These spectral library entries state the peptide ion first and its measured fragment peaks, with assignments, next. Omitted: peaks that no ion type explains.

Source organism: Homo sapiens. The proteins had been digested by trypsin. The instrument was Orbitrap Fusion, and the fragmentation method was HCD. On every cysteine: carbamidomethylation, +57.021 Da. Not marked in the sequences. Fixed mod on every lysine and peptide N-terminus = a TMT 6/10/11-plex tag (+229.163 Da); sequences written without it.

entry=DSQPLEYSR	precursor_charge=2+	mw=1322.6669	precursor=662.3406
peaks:
560.288:100 "b3";
979.486:80 "y8";
899.469:79 "b6";
764.395:52 "y6";
425.215:43 "y3";
345.197:42 "b1";
175.119:42 "y1";
653.337:41 "parent-H2O²⁺";
770.426:35 "b5";
230.170:26 "cleaved tag";
136.076:22 "immonium Y";
245.125:22 "y2-NH3";
432.229:21 "b2";
532.294:19 "a3";
1062.531:19 "b7";
408.187:15 "y3-NH3";
871.476:14 "a6";
1149.553:14 "b8";
340.187:14 "int(PLE)";
742.431:13 "a5";
158.092:12 "y1-NH3";
892.454:12 "y7";
747.368:9 "y6-NH3";
262.151:9 "y2";
657.342:8 "b4";
112.087:7 "immonium R-NH3";
404.235:7 "a2"
Est. probability: 0.99

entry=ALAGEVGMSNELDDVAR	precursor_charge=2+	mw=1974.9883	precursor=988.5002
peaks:
345.224:100 "y3";
460.251:86 "y4";
301.207:82 "b1";
230.170:80 "cleaved tag";
671.394:80 "b5";
414.291:78 "b2";
1491.676:57 "y14";
485.328:54 "b3";
1206.541:54 "y11";
175.119:50 "y1";
770.463:50 "b6";
1562.713:48 "y15";
979.997:44 "parent-NH3²⁺";
1305.613:37 "y12";
827.483:35 "b7";
1675.795:33 "y16";
273.212:33 "a1";
1631.777:31 "b14";
958.525:30 "b8";
979.496:26 "parent-H2O²⁺";
542.351:25 "b4";
1517.758:24 "b13 iso1";
386.296:22 "a2";
1516.753:22 "b13";
1018.479:21 "y9";
688.365:20 "y6";
1288.639:19 "b11";
643.398:18 "a5"
Est. probability: 0.99

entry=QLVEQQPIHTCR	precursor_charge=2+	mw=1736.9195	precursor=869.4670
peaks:
860.957:100 "parent-NH3²⁺";
358.229:92 "b1";
955.542:72 "b6";
1168.554:66 "y9";
471.312:64 "b2";
783.393:62 "y6";
1380.705:61 "y11";
570.382:60 "b3";
1267.621:55 "y10";
230.170:55 "cleaved tag";
699.424:47 "b4";
1039.511:44 "y8";
330.233:32 "a1";
1165.681:31 "b8";
827.483:30 "b5";
573.256:25 "y4";
175.119:22 "y1";
911.451:22 "y7";
860.465:21 "parent-H2O²⁺";
436.197:17 "y3";
556.231:15 "y4-NH3";
927.552:15 "a6";
766.370:14 "y6-NH3";
443.319:13 "a2";
335.149:13 "y2";
110.071:12 "immonium H"
Est. probability: 0.99